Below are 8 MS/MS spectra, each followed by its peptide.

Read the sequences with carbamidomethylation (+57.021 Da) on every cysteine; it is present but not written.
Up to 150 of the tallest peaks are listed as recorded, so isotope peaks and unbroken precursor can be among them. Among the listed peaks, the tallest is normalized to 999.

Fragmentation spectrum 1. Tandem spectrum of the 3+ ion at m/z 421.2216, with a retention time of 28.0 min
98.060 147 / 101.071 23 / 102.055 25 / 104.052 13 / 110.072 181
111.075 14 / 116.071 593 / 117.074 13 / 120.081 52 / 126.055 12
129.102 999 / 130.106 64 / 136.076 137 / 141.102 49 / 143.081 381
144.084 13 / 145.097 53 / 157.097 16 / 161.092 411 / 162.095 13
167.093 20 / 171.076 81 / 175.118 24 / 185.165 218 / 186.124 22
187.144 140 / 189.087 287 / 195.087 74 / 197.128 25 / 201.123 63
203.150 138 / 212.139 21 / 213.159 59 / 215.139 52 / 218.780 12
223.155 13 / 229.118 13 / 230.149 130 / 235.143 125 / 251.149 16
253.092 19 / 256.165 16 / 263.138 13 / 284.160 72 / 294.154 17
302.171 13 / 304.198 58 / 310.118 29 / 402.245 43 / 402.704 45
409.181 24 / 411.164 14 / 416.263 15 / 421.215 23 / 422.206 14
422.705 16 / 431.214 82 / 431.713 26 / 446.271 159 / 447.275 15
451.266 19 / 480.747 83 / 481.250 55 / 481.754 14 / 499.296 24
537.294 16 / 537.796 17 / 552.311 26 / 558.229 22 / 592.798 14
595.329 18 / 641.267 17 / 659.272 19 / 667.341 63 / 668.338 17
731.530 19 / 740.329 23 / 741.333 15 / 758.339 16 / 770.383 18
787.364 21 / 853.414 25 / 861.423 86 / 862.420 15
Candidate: TSIVSSLDFHR, highly likely, 90%
Modified residues: none
Protein match: Ankyrin repeat and sterile alpha motif domain-containing protein 1B (ANKS1B, Q7Z6G8)
Protein positions: 530-540
Organism: Homo sapiens
What each peak is: immonium H (110.072), immonium H isotope (111.075), immonium F (120.081), a2 (161.092), a2 isotope (162.095), b2-18 (171.076), y1 (175.118), b2 (189.087), b3-18 (284.160), b3 (302.171), y7^2 (431.214), y7^2 isotope (431.713), y8^2 (480.747), y8^2 isotope (481.250), y8^2 2nd isotope (481.754), y9^2 (537.294), y9^2 isotope (537.796), y7 (861.423), y7 isotope (862.420)

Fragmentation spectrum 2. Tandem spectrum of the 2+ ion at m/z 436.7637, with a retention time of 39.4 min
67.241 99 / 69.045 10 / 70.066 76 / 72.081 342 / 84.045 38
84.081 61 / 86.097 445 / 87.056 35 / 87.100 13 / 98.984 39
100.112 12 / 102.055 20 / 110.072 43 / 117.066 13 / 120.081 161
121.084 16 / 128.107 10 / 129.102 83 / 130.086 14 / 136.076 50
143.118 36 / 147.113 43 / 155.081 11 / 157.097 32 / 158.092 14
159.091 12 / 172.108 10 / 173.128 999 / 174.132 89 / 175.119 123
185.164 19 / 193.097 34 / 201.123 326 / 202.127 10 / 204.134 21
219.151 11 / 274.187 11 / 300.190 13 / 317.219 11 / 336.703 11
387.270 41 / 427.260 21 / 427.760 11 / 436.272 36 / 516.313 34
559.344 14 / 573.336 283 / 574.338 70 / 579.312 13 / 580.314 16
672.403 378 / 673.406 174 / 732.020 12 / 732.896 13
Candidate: SIVGEIVR, almost certain, 99%
Modified residues: none
Protein match: Condensin complex subunit 1 (NCAPD2, Q15021)
Protein positions: 273-280
Organism: Homo sapiens
What each peak is: immonium V (72.081), immonium E-18 (84.045), immonium L/I (86.097), immonium L/I isotope (87.100), immonium E (102.055), internal-VG-28 (129.102), internal-VG (157.097), y1-17 (158.092), a2 (173.128), a2 isotope (174.132), y1 (175.119), b2 (201.123), b2 isotope (202.127), y2 (274.187), b3 (300.190), y6^2 (336.703), y3 (387.270), y4 (516.313), y5 (573.336), y5 isotope (574.338), y6 (672.403), y6 isotope (673.406)

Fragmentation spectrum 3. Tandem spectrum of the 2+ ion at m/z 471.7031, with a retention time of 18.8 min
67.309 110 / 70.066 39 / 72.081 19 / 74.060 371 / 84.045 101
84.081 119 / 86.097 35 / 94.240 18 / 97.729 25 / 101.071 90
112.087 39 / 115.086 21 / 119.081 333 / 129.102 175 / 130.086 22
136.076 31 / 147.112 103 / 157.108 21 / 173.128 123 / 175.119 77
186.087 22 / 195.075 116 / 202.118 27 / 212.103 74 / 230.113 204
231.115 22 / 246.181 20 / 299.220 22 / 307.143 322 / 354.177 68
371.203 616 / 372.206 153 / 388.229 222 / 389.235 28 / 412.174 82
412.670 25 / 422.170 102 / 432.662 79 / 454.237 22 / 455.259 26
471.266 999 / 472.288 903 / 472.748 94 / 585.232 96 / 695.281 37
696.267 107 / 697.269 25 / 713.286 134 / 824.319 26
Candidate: TQQYDCK, almost certain, 99%
Modified residues: only the fixed ones
Protein match: Breakpoint cluster region protein (BCR, P11274)
Protein positions: 748-754
Organism: Homo sapiens
What each peak is: a1 (74.060), immonium Q-17 (84.045), immonium K-17 (84.081), immonium Q (101.071), y1-18 (129.102), y1-17 (130.086), immonium Y (136.076), y1 (147.112), a2 (202.118), b2-18 (212.103), b2 (230.113), b2 isotope (231.115), y2 (307.143), y6-18^2 (412.174), y3 (422.170), y4 (585.232), y5-18 (695.281), y5-17 (696.267), y5-17 isotope (697.269), y5 (713.286), y6-17 (824.319)

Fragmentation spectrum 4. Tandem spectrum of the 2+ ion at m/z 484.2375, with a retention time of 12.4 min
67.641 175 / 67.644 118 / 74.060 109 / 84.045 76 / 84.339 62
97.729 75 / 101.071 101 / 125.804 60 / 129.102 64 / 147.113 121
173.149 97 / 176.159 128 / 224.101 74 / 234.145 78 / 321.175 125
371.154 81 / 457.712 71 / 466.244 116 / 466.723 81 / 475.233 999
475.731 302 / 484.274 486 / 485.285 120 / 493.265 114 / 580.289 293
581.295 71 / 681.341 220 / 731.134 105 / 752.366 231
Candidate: QSATSATSSK, almost certain, 99%
Modified residues: none
What each peak is: immonium T (74.060), immonium Q-17 (84.045), a1 (101.071), y1-18 (129.102), y1 (147.113), y2 (234.145), y3 (321.175), b4-17 (371.154), precursor-18^2 (475.233), precursor-18^2 isotope (475.731), y5 (493.265), y6 (580.289), y6 isotope (581.295), y7 (681.341), y8 (752.366)

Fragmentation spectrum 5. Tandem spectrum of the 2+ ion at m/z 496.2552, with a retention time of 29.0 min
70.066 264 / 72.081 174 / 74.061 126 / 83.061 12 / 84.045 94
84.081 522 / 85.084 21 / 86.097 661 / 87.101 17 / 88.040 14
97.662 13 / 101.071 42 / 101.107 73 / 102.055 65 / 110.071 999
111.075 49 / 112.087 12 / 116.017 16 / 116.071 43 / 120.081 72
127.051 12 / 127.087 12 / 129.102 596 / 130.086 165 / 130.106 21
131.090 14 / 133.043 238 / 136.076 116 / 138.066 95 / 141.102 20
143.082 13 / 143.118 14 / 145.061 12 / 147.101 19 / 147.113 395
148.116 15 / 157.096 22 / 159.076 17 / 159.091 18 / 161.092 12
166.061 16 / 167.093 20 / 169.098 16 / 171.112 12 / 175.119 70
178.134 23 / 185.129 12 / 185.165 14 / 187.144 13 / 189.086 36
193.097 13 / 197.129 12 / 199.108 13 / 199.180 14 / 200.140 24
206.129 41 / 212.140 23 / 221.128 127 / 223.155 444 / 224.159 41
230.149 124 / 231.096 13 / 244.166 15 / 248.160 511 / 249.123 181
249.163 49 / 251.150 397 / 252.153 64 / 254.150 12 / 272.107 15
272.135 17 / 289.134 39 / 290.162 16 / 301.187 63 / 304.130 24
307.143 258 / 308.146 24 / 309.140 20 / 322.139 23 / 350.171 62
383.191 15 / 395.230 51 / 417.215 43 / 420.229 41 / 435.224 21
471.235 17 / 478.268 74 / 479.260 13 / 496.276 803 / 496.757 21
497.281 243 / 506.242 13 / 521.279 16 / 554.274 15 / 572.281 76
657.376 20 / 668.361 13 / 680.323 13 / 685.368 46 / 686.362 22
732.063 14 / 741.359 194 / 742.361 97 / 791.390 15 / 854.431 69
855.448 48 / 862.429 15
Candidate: HLGYTLCK, almost certain, 99%
Modified residues: only the fixed ones
Protein match: E3 ubiquitin-protein ligase HUWE1 (HUWE1, Q7Z6Z7)
Protein positions: 3629-3636
Organism: Homo sapiens
What each peak is: immonium T (74.061), immonium K-17 (84.081), immonium K-17 isotope (85.084), immonium L/I (86.097), immonium L/I isotope (87.101), immonium K (101.107), immonium H (110.071), immonium H isotope (111.075), y1-18 (129.102), y1-17 (130.086), y1-18 isotope (130.106), y1-17 isotope (131.090), immonium C(cam) (133.043), immonium Y (136.076), internal-LG-28 (143.118), y1 (147.113), y1 isotope (148.116), internal-LG (171.112), a2 (223.155), a2 isotope (224.159), b2 (251.150), b2 isotope (252.153), y2-18 (289.134), b3-18 (290.162), internal-GYT-18 (304.130), y2 (307.143), y2 isotope (308.146), internal-GYT (322.139), y3 (420.229), internal-LGYT (435.224), b4 (471.235), y4 (521.279), b5-18 (554.274), b5 (572.281), a6 (657.376), b6 (685.368), y6 (741.359), y6 isotope (742.361)

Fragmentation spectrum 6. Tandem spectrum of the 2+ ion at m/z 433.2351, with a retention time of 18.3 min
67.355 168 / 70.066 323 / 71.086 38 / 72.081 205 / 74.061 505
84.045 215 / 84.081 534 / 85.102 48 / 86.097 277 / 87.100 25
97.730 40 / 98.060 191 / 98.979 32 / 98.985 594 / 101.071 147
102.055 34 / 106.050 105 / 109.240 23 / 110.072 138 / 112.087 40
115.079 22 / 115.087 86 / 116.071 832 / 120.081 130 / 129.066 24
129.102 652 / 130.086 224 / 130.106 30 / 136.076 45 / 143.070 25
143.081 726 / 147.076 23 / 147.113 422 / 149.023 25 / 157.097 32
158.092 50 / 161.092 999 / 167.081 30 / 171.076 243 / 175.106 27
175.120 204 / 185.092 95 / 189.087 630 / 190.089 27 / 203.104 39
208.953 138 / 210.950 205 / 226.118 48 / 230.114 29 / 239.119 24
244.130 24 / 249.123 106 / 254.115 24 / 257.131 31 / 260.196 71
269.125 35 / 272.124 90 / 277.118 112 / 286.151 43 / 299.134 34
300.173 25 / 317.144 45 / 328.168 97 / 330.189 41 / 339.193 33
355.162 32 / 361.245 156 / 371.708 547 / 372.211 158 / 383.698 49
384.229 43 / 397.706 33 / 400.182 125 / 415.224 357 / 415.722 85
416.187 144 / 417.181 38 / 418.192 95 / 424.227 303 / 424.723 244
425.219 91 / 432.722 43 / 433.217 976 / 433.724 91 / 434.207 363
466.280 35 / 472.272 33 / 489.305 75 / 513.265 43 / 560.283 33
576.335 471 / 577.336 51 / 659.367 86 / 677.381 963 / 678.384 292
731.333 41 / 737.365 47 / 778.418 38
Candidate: STTSQTIK, almost certain, 99%
Modified residues: none
Protein match: Phosphatidylinositol 4,5-bisphosphate 3-kinase catalytic subunit gamma isoform (PIK3CG, P48736)
Protein positions: 227-234
Organism: Homo sapiens
What each peak is: immonium T (74.061), immonium Q-17 (84.045), immonium K-17 (84.081), immonium L/I (86.097), immonium L/I isotope (87.100), immonium Q (101.071), y1-18 (129.102), y1-17 (130.086), y1-18 isotope (130.106), y1 (147.113), a2 (161.092), b2-18 (171.076), b2 (189.087), b2 isotope (190.089), y2 (260.196), b3-18 (272.124), internal-TSQ-18 (299.134), internal-TSQ (317.144), y6-18^2 (330.189), y6^2 (339.193), y3 (361.245), internal-TTSQ (418.192), precursor-18^2 (424.227), y4-17 (472.272), y4 (489.305), y5 (576.335), y5 isotope (577.336), y6-18 (659.367), y6 (677.381), y6 isotope (678.384)

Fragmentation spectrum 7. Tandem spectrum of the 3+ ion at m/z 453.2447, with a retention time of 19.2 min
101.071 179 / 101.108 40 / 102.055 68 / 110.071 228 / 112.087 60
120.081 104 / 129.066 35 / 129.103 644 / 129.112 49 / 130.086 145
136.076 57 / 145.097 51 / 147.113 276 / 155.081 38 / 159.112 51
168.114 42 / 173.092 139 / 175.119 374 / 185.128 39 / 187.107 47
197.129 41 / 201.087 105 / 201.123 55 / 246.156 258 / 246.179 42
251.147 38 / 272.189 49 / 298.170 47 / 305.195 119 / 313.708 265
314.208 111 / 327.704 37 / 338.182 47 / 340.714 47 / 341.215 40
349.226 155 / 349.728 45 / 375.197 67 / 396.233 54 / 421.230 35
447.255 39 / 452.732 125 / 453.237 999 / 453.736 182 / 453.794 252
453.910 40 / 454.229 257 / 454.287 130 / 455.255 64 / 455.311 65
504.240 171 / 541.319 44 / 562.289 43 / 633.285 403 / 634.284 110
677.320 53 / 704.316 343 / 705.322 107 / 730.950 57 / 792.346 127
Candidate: RKQQLAEEEAR, almost certain, 99%
Modified residues: none
Protein match: Inverted formin-2 (INF2, Q27J81)
Protein positions: 940-950
Organism: Homo sapiens
What each peak is: immonium Q (101.071), immonium K (101.108), immonium E (102.055), immonium R-17 (112.087), a1 (129.112), y1 (175.119), y2 (246.156), b5^2 (327.704), y3 (375.197), b3-17 (396.233), y4 (504.240), b4 (541.319), y5 (633.285), y5 isotope (634.284), y6 (704.316), y6 isotope (705.322)

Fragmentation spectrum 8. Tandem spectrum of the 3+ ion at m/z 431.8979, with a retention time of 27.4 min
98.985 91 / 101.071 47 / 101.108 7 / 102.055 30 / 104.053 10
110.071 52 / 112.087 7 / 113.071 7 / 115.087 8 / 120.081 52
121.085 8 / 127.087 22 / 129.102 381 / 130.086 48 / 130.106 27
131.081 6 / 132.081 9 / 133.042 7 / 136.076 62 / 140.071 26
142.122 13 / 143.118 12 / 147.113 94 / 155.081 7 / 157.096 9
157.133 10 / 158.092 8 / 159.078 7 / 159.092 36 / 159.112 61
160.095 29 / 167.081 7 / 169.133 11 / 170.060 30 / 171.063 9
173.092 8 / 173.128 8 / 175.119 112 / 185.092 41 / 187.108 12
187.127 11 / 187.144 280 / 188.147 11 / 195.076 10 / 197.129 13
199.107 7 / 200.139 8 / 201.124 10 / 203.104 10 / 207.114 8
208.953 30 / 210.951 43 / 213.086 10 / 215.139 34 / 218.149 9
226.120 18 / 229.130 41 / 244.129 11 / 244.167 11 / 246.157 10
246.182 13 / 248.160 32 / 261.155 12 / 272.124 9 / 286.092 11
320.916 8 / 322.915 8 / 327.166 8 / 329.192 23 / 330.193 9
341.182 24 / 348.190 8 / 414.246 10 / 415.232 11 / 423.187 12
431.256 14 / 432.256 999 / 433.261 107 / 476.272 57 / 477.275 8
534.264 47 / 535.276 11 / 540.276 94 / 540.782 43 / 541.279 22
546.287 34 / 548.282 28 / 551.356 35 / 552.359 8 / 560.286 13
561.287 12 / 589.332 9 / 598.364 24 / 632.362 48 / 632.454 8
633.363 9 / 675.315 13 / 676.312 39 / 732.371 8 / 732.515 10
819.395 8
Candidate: TIYVRDPTSNK, almost certain, 99%
Modified residues: none
Protein match: Tyrosine-protein kinase Lyn (LYN, P07948)
Protein positions: 30-40
Organism: Homo sapiens
What each peak is: immonium K (101.108), immonium R-17 (112.087), y1-18 (129.102), y1-17 (130.086), y1-18 isotope (130.106), y2^2 (131.081), immonium Y (136.076), y1 (147.113), a2 (187.144), a2 isotope (188.147), b2-18 (197.129), b2 (215.139), y2-17 (244.129), y2 (261.155), y3 (348.190), internal-YVRD (534.264), y9^2 (540.276), y9^2 isotope (540.782), y9^2 2nd isotope (541.279), y5 (546.287)

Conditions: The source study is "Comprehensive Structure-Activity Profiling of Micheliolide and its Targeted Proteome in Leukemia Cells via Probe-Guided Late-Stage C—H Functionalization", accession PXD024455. The sample comes from Homo sapiens. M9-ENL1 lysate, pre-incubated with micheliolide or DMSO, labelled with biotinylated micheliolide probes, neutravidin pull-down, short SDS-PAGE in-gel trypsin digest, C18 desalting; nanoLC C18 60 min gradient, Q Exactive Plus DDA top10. The sample: strain: M9-ENL1; material: cell lysate; extract: neutravidin pull-down with biotinylated micheliolide probe. Protein digestion was performed with trypsin. MS instrument: Q Exactive Plus | fragmentation: HCD.